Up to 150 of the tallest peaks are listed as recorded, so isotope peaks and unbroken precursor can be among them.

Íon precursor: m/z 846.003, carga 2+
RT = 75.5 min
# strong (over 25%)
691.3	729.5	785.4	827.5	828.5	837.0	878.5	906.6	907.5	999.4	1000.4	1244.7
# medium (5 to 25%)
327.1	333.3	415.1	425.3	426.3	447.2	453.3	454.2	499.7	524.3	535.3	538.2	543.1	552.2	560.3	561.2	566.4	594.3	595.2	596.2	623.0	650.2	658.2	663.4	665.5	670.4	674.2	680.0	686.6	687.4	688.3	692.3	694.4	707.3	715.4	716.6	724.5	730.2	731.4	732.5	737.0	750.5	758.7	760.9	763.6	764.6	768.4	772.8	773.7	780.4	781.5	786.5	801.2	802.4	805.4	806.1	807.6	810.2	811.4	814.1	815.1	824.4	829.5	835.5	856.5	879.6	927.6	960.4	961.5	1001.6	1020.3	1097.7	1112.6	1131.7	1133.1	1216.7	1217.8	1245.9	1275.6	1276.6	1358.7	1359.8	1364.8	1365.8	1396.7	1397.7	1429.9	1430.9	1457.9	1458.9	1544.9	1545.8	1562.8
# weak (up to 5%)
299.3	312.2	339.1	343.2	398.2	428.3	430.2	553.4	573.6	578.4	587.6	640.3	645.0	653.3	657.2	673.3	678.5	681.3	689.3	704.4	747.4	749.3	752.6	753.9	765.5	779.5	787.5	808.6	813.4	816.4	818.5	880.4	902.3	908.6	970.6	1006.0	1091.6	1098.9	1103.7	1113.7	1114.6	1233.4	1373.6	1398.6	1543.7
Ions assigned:
333.3 y3 +VSK
447.2 y4 +N
560.3 y5 +I
785.4 y7 +PQ
856.5 y8 +A
927.6 y9 +A
1097.7 y11 +GL
1364.8 y14 +PGI
760.9 y15^2 +R
327.1 b3 +GLR
594.3 b6 +PGI
835.5 b9 +GLA
906.6 b10 +A
1131.7 b12 +PQ
1244.7 b13 +I
623.0 b13^2
1358.7 b14 +N
680.0 b14^2
1457.9 b15 +V
729.5 b15^2
1544.9 b16 +S
430.2 y4-NH3
670.4 y6-H2O
768.4 y7-NH3
747.4 b8-NH3
818.5 b9-NH3
299.3 a3
453.3 a5
566.4 a6
878.5 a10
1216.7 a13
1429.9 a15
837.0 p-H2O^2
786.5 y7 iso1
907.5 b10 iso1
1098.9 y11 iso1
1245.9 b13 iso1
1359.8 b14 iso1
1365.8 y14 iso1
1458.9 b15 iso1
1545.8 b16 iso1
Best candidate: GLRPGIGLAAPQINVSK
Posterior probability: 99%
Monoisotopic mass: 1689.9890 Da
Backbone bonds with an ion: 11 of 16
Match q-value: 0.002
Source protein: Peptide deformylase (def, A0A7V9Z562)
Protein positions: 54-70
Species: Thermaerobacillus caldiproteolyticus
Observed mass: 1689.991 Da
Peptide ends: one end was not made by the enzyme

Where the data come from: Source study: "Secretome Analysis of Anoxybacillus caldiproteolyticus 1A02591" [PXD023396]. The biological source of the sample is Thermaerobacillus caldiproteolyticus. Sample details: strain: 1A02591; material: culture supernatant (secretome); medium: casein medium (0.3% casein, 0.2% yeast extract, artificial seawater, pH 7.5); time: 12 h growth at 55°C; extract: TCA/acetone precipitated proteins, trypsin digest; genome: JAEILW000000000. The digestion used trypsin. Spectra were recorded on LTQ Orbitrap Elite using CID fragmentation. Fragment m/z values are accurate only to about 0.5.